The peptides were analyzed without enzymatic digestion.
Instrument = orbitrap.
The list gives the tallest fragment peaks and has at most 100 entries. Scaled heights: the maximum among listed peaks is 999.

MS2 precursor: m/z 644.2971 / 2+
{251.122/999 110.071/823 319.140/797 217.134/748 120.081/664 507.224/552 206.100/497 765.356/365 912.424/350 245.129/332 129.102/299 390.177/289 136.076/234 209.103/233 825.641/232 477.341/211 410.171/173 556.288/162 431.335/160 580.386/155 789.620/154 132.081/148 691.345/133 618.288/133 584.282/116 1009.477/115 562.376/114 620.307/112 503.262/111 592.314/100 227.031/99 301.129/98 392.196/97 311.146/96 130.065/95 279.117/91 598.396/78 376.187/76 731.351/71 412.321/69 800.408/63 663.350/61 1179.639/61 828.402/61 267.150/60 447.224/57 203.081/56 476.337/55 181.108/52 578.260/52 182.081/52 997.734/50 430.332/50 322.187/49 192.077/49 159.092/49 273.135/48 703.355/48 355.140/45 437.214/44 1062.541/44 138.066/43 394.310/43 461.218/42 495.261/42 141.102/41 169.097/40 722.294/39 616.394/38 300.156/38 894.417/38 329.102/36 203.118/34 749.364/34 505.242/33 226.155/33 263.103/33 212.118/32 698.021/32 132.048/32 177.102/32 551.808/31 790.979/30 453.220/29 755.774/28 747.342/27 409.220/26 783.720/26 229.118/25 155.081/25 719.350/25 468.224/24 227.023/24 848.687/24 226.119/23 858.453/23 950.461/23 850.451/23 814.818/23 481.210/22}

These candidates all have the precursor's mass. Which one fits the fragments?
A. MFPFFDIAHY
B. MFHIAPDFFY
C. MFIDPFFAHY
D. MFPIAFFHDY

Option A, MFPFFDIAHY.

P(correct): 0.99
Ions assigned: 110.071 [immonium H]; 120.081 [immonium F]; 136.076 [immonium Y]; 181.108 [internal AH-CO]; 182.081 [y1]; 209.103 [internal AH]; 217.134 [internal FP-CO]; 229.118 [internal DI]; 245.129 [internal FP]; 251.122 [a2]; 263.103 [internal FD]; 279.117 [b2]; 300.156 [internal DIA]; 301.129 [y2-H2O]; 319.140 [y2]; 322.187 [internal IAH]; 376.187 [internal FDI]; 390.177 [y3]; 392.196 [internal FPF]; 410.171 [internal FFD]; 437.214 [internal DIAH]; 447.224 [internal FDIA]; 503.262 [y4]; 505.242 [y8(2+)]; 507.224 [internal PFFD]; 618.288 [y5]; 620.307 [internal PFFDI]; 691.345 [internal PFFDIA]; 747.342 [y6-H2O]; 765.356 [y6]; 894.417 [y7-H2O]; 912.424 [y7]; 1009.477 [y8]